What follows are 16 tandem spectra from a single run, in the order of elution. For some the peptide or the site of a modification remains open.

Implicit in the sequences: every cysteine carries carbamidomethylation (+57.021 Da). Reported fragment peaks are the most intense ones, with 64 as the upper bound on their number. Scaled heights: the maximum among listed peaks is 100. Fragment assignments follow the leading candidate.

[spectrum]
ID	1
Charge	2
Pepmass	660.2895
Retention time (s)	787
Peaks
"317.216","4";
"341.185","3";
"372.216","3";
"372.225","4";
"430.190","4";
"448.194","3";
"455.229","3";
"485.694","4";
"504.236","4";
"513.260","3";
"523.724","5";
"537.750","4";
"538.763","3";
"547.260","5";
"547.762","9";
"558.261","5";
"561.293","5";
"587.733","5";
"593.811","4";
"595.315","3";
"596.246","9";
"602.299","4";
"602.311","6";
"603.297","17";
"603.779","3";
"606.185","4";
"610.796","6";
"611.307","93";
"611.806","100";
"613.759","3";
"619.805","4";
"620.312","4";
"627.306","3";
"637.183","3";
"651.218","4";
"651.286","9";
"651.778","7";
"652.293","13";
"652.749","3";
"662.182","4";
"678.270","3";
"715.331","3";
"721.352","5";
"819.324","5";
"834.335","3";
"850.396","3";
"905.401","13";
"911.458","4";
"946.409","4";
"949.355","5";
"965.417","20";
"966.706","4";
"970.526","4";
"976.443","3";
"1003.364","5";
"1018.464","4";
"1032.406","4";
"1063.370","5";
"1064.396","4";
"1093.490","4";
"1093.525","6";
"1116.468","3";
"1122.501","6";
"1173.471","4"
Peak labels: y3 +LGK 317.22; y5 +YD 595.32; y7 +GS(+79.97) 819.32; y9 +DE 1063.37; y10^2 +K 596.25; b3 +KKD 372.23; b8 1003.36; b9 +L 1116.47; b10 +G 1173.47; y7-H3PO4 721.35; y8-H3PO4 850.40; y9-H3PO4 965.42; y10-H3PO4 1093.53; y10-H3PO4^2 547.26; y10-NH3^2 587.73; b6-H3PO4 627.31; b8-H3PO4 905.40; b9-H3PO4 1018.46; prec-H3PO4^2 611.31; prec-H2O^2 651.29; prec-NH3^2 651.78; internal KDEG 430.19; prec-H3PO4^2+i 611.81
Possible sequences:
#1 KKDEGS(+79.97)YDLGK (0.99)
Elemental formula: C53H87N14O23P

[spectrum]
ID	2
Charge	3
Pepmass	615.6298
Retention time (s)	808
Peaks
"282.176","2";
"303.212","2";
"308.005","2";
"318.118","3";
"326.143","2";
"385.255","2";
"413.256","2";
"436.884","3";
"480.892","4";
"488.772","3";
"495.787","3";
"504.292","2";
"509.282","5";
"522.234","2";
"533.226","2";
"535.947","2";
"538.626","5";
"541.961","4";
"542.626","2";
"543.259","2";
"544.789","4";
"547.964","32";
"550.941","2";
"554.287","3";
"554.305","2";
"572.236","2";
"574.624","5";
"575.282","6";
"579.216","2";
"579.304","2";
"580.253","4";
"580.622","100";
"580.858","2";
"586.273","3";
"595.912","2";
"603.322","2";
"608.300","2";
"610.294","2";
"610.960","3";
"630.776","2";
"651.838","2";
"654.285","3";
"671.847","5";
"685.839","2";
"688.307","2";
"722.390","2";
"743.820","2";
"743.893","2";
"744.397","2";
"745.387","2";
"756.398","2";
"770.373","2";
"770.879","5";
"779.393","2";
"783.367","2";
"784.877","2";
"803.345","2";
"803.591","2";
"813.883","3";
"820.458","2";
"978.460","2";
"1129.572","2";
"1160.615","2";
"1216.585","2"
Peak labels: y5 688.31; y6 +D 803.35; b10^2 579.30
Possible sequences:
#1 EKLSPDIMKDAY(+79.97)VQK (0.55)
#2 other (0.45)

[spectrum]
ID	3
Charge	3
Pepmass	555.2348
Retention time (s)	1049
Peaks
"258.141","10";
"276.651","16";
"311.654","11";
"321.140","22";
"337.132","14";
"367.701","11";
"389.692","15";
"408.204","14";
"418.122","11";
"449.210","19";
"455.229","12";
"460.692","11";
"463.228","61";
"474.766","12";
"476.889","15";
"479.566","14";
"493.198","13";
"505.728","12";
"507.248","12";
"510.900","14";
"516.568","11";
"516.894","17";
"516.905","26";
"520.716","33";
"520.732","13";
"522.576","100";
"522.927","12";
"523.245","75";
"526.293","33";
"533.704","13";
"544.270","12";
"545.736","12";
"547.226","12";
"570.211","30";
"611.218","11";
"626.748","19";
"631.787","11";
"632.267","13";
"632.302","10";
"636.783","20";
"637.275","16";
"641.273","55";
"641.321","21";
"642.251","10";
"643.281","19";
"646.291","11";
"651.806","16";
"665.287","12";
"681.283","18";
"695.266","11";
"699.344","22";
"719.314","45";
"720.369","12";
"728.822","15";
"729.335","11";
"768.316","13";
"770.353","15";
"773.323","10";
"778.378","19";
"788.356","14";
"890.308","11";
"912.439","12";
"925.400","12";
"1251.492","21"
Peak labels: y4 526.29; y5 +D 641.32; y6 +H 778.38; y6^2 389.69; y7^2 +F 463.23; y8^2 +D 520.73; b9 1251.49; y2-H2O 258.14; y10-H3PO4^2 636.78; b5-H3PO4 641.27; b5-H3PO4^2 321.14; b7-H3PO4 925.40; b8-H3PO4^2 520.72; prec-H3PO4^3 522.58
Possible sequences:
#1 HRYS(+79.97)DFHDLHEK (0.99)
Elemental formula: C70H99N22O24P

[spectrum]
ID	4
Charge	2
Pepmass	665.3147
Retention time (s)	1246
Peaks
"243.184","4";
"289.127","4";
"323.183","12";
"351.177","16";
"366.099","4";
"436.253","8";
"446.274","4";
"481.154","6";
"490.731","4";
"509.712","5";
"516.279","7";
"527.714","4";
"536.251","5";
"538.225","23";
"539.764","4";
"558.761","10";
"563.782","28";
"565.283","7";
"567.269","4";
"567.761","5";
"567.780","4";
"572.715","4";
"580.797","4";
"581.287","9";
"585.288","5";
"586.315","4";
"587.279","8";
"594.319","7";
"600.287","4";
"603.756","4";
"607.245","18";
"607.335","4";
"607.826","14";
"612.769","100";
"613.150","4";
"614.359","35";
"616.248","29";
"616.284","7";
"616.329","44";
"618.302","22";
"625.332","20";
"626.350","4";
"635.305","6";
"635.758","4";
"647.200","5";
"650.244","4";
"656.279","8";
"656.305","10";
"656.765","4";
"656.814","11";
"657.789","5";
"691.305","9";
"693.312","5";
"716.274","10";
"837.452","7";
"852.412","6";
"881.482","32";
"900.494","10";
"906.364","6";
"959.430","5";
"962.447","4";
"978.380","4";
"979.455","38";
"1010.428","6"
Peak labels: y4 446.27; y6 +PA 614.36; y9 +PTS(+79.97) 979.46; y10^2 +H 558.76; b4 351.18; b7 +PTS(+79.97) 716.27; y9-H3PO4 881.48; b7-H3PO4 618.30; a4 323.18; prec-H3PO4^2 616.33; prec-H2O^2 656.31
Possible sequences:
#1 VGGHPTS(+79.97)PAALSR (0.85)
#2 VGGHPT(+79.97)SPAALSR (0.05)
The doubt is over which residue is modified.
Elemental formula: C53H89N18O20P

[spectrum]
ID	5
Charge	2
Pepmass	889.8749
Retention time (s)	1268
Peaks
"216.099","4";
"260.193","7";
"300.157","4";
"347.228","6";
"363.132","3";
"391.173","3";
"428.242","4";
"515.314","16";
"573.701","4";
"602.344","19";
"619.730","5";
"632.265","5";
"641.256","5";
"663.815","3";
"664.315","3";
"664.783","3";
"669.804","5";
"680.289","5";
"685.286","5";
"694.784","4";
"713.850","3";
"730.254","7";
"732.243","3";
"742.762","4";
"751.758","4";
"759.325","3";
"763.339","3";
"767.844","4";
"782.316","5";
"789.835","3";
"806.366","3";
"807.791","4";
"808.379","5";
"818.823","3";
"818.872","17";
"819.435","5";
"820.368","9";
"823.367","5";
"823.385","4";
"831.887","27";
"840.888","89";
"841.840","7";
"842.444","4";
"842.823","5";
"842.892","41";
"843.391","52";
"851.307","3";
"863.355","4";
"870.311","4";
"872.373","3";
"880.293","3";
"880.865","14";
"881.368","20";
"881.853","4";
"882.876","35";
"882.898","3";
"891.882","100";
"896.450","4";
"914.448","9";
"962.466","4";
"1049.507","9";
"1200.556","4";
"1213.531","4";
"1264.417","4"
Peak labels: y2 +LK 260.19; y3 +S 347.23; y5 +PA 515.31; y6 +S 602.34; y10 962.47; y11 +S 1049.51; y15^2 782.32; b6 730.25; b12 1264.42; b3-NH3 300.16; b6-H3PO4 632.27; b9-H3PO4 863.36; b15-NH3^2 751.76; b16-H3PO4^2 767.84; prec-H3PO4^2 840.89; prec-H2O^2 880.87; prec-NH3^2 881.37
Possible sequences:
#1 KSTS(+79.97)MDSGSSESPASLK (0.60)
#2 KS(+79.97)TSMDSGSSESPASLK (0.30)
#3 KST(+79.97)SMDSGSSESPASLK (0.10)
The doubt is over which residue is modified.

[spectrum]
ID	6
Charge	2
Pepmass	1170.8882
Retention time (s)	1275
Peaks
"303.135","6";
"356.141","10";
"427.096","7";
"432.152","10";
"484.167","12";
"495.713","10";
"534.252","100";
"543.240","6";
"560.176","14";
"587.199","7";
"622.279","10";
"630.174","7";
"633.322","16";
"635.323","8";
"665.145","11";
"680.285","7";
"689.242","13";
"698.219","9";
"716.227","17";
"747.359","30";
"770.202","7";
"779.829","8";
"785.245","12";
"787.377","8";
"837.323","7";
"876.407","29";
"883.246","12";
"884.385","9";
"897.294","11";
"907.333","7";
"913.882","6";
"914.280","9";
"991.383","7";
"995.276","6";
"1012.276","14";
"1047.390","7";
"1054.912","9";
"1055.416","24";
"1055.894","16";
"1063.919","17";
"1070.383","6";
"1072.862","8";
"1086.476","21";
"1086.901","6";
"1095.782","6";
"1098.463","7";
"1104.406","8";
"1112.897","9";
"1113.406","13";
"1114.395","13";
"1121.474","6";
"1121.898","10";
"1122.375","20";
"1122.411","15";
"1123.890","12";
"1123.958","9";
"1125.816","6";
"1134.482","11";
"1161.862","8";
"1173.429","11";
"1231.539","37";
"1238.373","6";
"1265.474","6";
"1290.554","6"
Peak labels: y5 534.25; y6 +V 633.32; y7 +N 747.36; y8 +E 876.41; y10 +EE 1134.48; y11 +P 1231.54; y19^2 1113.41; b5 560.18; b7-H3PO4 716.23; b8-H3PO4 883.25; b9-H3PO4 1012.28; b11-H3PO4 1238.37; prec-H3PO4^2 1121.90; internal EPE 356.14
Possible sequences:
#1 DDAEESS(+79.97)S(+79.97)EPEEENVGNDTK (0.35)
#2 DDAEES(+79.97)SS(+79.97)EPEEENVGNDTK (0.35)
#3 DDAEES(+79.97)S(+79.97)SEPEEENVGNDTK (0.25)
The doubt is over which residue is modified.

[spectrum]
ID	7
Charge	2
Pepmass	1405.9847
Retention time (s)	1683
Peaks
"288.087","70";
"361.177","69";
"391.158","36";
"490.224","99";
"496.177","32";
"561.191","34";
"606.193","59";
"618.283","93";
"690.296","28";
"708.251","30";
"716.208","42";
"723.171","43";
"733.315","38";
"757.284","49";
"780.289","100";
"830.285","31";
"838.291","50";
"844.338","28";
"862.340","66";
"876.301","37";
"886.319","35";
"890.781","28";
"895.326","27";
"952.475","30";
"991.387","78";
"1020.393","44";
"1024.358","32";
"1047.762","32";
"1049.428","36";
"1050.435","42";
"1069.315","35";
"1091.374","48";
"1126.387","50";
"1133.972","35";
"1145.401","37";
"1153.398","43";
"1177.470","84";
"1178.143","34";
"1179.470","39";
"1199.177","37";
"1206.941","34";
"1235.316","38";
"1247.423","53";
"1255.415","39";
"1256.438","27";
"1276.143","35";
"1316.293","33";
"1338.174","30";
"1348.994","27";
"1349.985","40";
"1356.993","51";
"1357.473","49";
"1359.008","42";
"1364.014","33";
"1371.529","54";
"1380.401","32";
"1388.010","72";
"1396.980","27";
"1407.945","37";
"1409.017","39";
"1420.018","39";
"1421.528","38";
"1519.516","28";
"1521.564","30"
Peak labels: y3 +EGR 361.18; y4 +E 490.22; y5 +Q 618.28; y6 +D 733.32; y7 +E 862.34; y8 +E 991.39; y10 +EG 1177.47; y14^2 830.29; y22^2 1255.42; b7 708.25; y7-H2O 844.34; y20-H2O^2 1145.40; b9-H2O 876.30; prec-H3PO4^2 1356.99; prec-H2O^2 1396.98; internal DGFA 391.16
Possible sequences:
#1 DGESDGFADEEES(+79.97)GEEGEEDQEEGR (0.80)
#2 DGES(+79.97)DGFADEEESGEEGEEDQEEGR (0.05)
The doubt is over which residue is modified.

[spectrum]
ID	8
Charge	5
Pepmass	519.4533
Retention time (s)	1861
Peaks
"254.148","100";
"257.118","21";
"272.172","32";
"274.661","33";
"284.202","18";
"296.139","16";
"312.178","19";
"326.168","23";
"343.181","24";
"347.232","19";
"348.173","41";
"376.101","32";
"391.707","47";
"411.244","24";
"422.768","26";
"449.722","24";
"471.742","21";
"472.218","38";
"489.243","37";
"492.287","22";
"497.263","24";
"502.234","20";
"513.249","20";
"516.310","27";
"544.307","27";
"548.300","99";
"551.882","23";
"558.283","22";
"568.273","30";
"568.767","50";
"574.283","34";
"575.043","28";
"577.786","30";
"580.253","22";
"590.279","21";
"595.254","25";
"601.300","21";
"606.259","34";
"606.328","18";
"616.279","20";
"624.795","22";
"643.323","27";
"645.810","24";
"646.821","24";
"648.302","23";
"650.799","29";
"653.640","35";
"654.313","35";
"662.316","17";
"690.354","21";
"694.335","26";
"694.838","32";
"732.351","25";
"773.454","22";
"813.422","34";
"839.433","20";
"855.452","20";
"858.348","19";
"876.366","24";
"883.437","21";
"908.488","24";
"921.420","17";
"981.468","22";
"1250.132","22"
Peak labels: y2 +HR 312.18; y3 +V 411.24; y4 +H 548.30; y4^2 274.66; y5^2 +H 343.18; y6^2 +P 391.71; y8^2 +QD 513.25; y10^2 +HQ 645.81; y11^2 +P 694.34; y14^3 +GYL 574.28; y16^3 +HT 653.64; y9-H2O^2 568.27; y9-NH3^2 568.77; b3-H3PO4 254.15; b12-H2O^2 643.32; internal PHQQD 606.26; y11^2+i 694.84
Possible sequences:
#1 S(+79.97)LALVAHTGYLPHQQDPHHVHR (0.85)
#2 other (0.15)
Elemental formula: C112H170N37O33P

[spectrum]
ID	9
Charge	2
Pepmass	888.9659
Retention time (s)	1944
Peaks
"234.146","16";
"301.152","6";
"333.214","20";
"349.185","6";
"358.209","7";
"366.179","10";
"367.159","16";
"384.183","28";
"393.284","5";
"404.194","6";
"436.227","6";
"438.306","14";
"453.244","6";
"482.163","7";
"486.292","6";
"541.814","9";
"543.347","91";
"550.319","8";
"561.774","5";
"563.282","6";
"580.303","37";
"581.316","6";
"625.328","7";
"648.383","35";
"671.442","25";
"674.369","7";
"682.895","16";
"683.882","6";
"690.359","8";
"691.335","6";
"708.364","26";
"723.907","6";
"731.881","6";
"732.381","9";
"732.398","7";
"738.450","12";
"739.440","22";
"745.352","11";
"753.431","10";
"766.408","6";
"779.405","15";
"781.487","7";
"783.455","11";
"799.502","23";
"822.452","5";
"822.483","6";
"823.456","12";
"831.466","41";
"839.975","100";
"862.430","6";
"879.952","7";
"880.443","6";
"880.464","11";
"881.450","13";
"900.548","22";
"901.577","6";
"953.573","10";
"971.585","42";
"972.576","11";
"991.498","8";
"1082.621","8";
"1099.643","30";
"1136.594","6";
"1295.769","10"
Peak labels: y2 +SK 234.15; y3 +V 333.21; y5 +PL 543.35; y6 +K 671.44; y7 +Q 799.50; y8 +T 900.55; y9 +A 971.59; y9^2 486.29; y10 +Q 1099.64; y10^2 550.32; y12 +PV 1295.77; y12^2 648.38; y13^2 +S(+79.97) 731.88; b4 482.16; y7-H2O 781.49; y9-H2O 953.57; y10-NH3 1082.62; y10-NH3^2 541.81; y13-H3PO4^2 682.90; y14-H3PO4^2 739.44; b4-H3PO4 384.18; b6-H3PO4 580.30; b7-H3PO4 708.36; b8-H3PO4 779.41; b11-H3PO4 1136.59; prec-H3PO4^2 839.98; prec-H2O^2 879.95; prec-NH3^2 880.44; internal QAT 301.15; internal TQK 358.21; internal KPLV 438.31; internal PVQATQ 625.33; y13^2+i 732.38
Possible sequences:
#1 NSLS(+79.97)PVQATQKPLVSK (0.99)
Elemental formula: C74H130N21O27P

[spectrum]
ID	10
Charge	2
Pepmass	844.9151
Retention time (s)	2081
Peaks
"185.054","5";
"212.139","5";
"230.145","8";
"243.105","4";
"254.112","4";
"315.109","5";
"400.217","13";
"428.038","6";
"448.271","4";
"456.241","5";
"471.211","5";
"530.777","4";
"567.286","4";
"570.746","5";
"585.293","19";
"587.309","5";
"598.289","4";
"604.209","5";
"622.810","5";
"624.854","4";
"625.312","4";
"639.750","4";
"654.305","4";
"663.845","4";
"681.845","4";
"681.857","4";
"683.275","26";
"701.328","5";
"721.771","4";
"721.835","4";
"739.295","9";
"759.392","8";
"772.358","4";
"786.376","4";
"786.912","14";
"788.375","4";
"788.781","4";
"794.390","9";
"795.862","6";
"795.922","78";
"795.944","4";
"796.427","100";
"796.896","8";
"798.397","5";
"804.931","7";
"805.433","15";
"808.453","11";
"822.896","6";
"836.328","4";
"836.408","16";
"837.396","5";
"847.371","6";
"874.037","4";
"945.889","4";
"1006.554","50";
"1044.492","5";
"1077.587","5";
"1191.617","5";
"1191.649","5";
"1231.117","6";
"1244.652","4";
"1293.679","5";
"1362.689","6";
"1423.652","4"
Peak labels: y4 448.27; y7 +FNV 808.45; y9 +PT 1006.55; y10 +A 1077.59; y12 +GG 1191.65; y15^2 +KS(+79.97)T 794.39; b7 683.28; y12-H2O^2 587.31; y14-NH3^2 721.84; b2-H2O 212.14; b4-H3PO4 400.22; b7-H3PO4 585.29; b13-H3PO4^2 622.81; b14-H2O 1423.65; prec-H3PO4^2 795.92; prec-NH3^2 836.41; prec-H3PO4^2+i 796.43
Possible sequences:
#1 TKS(+79.97)TGGAPTFNVTVTK (0.50)
#2 TKST(+79.97)GGAPTFNVTVTK (0.30)
#3 T(+79.97)KSTGGAPTFNVTVTK (0.20)
The doubt is over which residue is modified.

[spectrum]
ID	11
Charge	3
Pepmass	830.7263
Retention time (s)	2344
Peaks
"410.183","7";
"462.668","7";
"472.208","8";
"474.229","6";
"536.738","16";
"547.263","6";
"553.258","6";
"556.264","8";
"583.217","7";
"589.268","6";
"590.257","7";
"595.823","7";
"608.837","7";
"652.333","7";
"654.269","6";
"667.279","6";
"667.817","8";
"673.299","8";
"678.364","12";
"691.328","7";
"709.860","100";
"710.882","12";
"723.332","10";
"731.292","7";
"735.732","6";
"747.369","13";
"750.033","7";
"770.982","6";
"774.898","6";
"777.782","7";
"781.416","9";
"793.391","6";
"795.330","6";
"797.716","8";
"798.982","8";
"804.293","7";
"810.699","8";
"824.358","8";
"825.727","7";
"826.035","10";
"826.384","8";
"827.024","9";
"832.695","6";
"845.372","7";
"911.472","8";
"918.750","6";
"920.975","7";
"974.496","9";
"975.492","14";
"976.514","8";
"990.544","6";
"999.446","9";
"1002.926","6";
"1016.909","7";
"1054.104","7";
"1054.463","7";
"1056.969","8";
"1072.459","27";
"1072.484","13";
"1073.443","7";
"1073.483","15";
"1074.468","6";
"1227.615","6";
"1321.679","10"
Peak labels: y10^2 556.26; y12 +PL 1321.68; y13^2 +P 709.86; b9 1072.46; b9^2 536.74; y10-H2O^2 547.26; b6-H3PO4 652.33; b9-H3PO4 974.50; b9-H2O 1054.46; b18-H2O^2 999.45
Possible sequences:
#1 EVDKT(+79.97)PPPQPPLISSM(+15.99)DSISQK (0.60)
#2 other (0.40)

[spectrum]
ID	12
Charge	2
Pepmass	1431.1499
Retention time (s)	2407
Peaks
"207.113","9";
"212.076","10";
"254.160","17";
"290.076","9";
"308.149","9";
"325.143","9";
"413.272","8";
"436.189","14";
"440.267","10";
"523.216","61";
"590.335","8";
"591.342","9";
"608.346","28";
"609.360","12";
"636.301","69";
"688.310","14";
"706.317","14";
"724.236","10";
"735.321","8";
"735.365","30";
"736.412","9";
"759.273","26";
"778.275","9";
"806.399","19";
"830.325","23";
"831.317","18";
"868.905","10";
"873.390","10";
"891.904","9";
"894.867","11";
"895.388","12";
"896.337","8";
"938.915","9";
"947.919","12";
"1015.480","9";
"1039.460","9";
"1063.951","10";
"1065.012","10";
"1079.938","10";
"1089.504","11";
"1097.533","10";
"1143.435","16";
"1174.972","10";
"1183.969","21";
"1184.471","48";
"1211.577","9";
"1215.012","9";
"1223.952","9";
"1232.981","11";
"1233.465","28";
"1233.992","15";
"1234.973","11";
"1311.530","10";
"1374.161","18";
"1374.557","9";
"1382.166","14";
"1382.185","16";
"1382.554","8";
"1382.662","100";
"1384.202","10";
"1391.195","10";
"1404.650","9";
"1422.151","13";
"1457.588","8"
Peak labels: y4 523.22; y5 +I 636.30; y6 +V 735.37; y7 +A 806.40; y9 +QY 1097.53; y10 +N 1211.58; b2 +RP 254.16; b4 +VS 440.27; b6 +VS(+79.97) 706.32; b6-H3PO4 608.35; b6-H2O 688.31; b8-NH3 873.39; prec-H3PO4^2 1382.17; prec-H2O^2 1422.15
Possible sequences:
#1 RPVSVS(+79.97)PSSSQEISENQYAVICSEK (0.60)
#2 RPVS(+79.97)VSPSSSQEISENQYAVICSEK (0.25)
#3 other (0.15)
The doubt is over which residue is modified.

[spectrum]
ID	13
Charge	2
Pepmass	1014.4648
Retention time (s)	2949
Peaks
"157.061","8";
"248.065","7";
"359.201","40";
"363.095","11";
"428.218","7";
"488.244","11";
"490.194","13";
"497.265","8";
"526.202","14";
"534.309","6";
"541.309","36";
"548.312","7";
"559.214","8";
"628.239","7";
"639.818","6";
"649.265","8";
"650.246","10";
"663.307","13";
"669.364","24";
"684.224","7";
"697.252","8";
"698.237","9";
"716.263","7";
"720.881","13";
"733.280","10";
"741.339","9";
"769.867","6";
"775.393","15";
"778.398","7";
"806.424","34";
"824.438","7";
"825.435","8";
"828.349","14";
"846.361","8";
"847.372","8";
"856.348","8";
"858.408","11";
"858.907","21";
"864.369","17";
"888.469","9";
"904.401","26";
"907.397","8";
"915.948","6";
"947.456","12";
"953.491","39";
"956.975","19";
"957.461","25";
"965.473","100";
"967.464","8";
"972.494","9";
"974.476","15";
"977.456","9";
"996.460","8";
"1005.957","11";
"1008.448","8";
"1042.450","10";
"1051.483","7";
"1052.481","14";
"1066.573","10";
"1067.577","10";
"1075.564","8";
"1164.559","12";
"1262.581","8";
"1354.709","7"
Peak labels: y3 +PSR 359.20; y4 +S(+79.97) 526.20; y7 +HQI 904.40; y8 +F 1051.48; y9 +L 1164.56; y13^2 769.87; y15^2 +CD 907.40; b4 490.19; b8 864.37; b9 +L 977.46; y4-H3PO4 428.22; y5-H3PO4 541.31; y6-H3PO4 669.36; y7-H3PO4 806.42; y8-H3PO4 953.49; y9-H3PO4 1066.57; y13-H3PO4^2 720.88; y14-H3PO4^2 778.40; y15-H3PO4^2 858.41; b5-H2O 559.21; b7-H2O 733.28; b8-H2O 846.36; prec-H3PO4^2 965.47; prec-NH3^2 1005.96; internal CDS 363.10; b8-H2O+i 847.37; y15-H3PO4^2+i 858.91; y9-H3PO4+i 1067.58
Possible sequences:
#1 TLCDSSSLLFHQIS(+79.97)PSR (0.99)
Elemental formula: C83H135N24O31PS

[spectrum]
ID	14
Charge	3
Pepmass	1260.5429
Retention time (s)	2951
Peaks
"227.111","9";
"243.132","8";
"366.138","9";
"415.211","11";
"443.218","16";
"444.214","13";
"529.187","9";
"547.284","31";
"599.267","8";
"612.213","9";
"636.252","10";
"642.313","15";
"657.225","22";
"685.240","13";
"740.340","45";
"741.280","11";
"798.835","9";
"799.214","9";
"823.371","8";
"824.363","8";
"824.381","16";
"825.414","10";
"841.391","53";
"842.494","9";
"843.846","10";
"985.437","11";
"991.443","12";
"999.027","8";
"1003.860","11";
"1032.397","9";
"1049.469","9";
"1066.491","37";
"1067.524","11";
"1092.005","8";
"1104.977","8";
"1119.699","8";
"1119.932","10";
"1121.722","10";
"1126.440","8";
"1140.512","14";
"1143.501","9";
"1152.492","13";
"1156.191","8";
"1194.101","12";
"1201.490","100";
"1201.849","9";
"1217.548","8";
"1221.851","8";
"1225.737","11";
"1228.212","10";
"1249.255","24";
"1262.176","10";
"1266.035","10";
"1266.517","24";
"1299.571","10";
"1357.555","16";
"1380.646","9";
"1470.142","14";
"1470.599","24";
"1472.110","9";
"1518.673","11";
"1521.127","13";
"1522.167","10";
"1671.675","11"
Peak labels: y5 547.28; y15^2 843.85; y18^2 +S(+79.97)PI 1032.40; y22^2 1201.49; y25^2 +PSQ 1357.56; y27^2 +PQ 1470.14; b2 +IE 243.13; b4 +EA 443.22; b7 +PEA 740.34; b8 +T 841.39; b10 +PQ 1066.49; y22-H3PO4^2 1152.49; b8-H2O 823.37; b10-NH3 1049.47
Possible sequences:
#1 IEEAPEATPQPSQPGPSS(+79.97)PISLS(+79.97)AEEENAEGEVSR (0.40)
#2 IEEAPEATPQPSQPGPSS(+79.97)PIS(+79.97)LSAEEENAEGEVSR (0.20)
#3 IEEAPEATPQPSQPGPSSPIS(+79.97)LS(+79.97)AEEENAEGEVSR (0.10)
#4 IEEAPEATPQPSQPGPS(+79.97)SPISLS(+79.97)AEEENAEGEVSR (0.05)
#5 other (0.25)
The doubt is over which residue is modified.

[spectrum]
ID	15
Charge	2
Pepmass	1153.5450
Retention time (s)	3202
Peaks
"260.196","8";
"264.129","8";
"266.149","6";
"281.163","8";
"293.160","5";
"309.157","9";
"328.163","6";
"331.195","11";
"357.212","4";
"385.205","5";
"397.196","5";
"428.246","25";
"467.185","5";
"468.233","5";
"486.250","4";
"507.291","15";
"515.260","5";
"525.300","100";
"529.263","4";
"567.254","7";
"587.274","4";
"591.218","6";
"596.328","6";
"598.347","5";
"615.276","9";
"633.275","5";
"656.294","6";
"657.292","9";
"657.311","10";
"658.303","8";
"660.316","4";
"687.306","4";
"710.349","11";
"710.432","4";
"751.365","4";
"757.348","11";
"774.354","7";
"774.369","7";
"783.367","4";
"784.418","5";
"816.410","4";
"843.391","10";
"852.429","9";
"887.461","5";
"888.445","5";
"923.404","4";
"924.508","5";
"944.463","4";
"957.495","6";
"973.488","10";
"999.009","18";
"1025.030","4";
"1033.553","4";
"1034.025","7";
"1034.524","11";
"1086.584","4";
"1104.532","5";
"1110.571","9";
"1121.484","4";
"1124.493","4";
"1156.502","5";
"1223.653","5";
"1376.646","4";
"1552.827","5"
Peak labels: y3 +PSK 331.20; y4 +P 428.25; y5 +P 525.30; y9 924.51; y11 +GE 1110.57; y12 +L 1223.65; y19^2 999.01; b6 591.22; y5-H2O 507.29; b4-H3PO4 309.16; b7-H3PO4 656.29; b8-H3PO4 757.35; internal APP 266.15
Possible sequences:
#1 AAS(+79.97)PPSYTLDLGESQLAPPPSK (0.98)
Elemental formula: C99H157N24O37P

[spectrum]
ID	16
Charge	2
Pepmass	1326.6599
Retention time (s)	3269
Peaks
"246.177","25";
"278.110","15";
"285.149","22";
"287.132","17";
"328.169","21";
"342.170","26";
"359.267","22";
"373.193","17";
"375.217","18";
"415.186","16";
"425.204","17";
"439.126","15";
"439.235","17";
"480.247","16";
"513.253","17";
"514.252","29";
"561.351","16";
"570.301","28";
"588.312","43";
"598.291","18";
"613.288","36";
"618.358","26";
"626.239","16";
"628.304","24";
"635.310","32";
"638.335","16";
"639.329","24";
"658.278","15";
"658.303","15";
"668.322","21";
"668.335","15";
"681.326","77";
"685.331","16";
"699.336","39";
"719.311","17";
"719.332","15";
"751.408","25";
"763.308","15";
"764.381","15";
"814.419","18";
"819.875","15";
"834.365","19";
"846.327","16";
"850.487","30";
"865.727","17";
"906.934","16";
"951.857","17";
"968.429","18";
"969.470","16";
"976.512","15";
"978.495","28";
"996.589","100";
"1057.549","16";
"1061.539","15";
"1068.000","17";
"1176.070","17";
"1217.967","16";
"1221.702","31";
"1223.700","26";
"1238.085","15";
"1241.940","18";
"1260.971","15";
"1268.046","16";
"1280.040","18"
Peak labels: y2 +VK 246.18; y3 +I 359.27; y5 +MA 561.35; y6 +G 618.36; y10 996.59; y13 +PGA 1221.70; y17^2 814.42; b7 514.25; b9 +GQ 699.34; y23-NH3^2 1061.54; b9-H2O 681.33; internal TGQ 287.13
Possible sequences:
#1 GAAAAATGQPGTAPAGT(+79.97)PGAPPLAGMAIVK (0.85)
#2 GAAAAATGQPGT(+79.97)APAGTPGAPPLAGMAIVK (0.05)
The doubt is over which residue is modified.
Elemental formula: C112H187N32O38PS

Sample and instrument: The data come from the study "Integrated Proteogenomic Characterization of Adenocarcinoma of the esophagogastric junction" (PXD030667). The sample was prepared from Homo sapiens. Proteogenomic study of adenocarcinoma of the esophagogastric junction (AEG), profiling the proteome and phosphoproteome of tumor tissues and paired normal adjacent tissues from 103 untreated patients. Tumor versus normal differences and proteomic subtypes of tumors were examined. Enzymatic digestion was performed using trypsin. Run on autoflex.